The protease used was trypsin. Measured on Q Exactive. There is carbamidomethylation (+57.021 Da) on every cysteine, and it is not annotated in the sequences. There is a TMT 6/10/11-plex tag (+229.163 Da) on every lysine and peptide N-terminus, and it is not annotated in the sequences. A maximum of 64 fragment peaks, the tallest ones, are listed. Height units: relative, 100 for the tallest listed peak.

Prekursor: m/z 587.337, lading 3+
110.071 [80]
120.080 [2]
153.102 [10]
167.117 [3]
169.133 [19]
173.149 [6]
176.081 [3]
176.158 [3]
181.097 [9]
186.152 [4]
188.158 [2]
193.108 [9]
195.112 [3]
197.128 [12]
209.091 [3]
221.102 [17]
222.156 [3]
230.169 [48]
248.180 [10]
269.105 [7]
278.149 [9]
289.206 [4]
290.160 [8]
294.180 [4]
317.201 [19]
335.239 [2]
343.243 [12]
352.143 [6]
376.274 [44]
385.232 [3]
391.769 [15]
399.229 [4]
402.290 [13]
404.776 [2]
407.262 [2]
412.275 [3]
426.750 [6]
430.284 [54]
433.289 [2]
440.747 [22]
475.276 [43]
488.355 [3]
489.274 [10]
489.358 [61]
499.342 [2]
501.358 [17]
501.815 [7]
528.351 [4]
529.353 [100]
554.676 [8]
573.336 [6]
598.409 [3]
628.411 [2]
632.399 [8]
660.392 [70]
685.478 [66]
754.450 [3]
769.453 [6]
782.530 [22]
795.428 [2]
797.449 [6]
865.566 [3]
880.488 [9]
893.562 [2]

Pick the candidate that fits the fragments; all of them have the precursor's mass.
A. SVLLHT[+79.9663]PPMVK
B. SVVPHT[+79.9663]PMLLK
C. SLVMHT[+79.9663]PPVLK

SLVMHT[+79.9663]PPVLK, labeled C. b and y ions matched to peaks: 3 for A, 3 for B and 12 for C.

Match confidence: confident, 99%
Peak labels: 110.071 -> immonium H; 167.117 -> internal-PP-CO; 169.133 -> internal-PV-CO; 195.112 -> internal-PP; 197.128 -> internal-PV; 230.169 -> whole tag; 269.105 -> internal-MH; 289.206 -> a1+; 294.180 -> internal-PPV; 317.201 -> b1+; 343.243 -> y4++; 376.274 -> y1+; 391.769 -> y5++; 399.229 -> b5++; 402.290 -> a2+; 407.262 -> internal-PPVL; 412.275 -> b2-H2O+; 430.284 -> b2+; 433.289 -> y6-H3PO4++; 440.747 -> b6-H3PO4++; 489.274 -> b7-H3PO4++; 489.358 -> y2+; 501.358 -> a3+; 501.815 -> y7-H3PO4++; 529.353 -> b3+; 554.676 -> precursor-H3PO4+++; 632.399 -> a4+; 660.392 -> b4+; 685.478 -> y4+; 769.453 -> a5+; 782.530 -> y5+; 797.449 -> b5+; 865.566 -> y6-H3PO4+; 880.488 -> b6-H3PO4+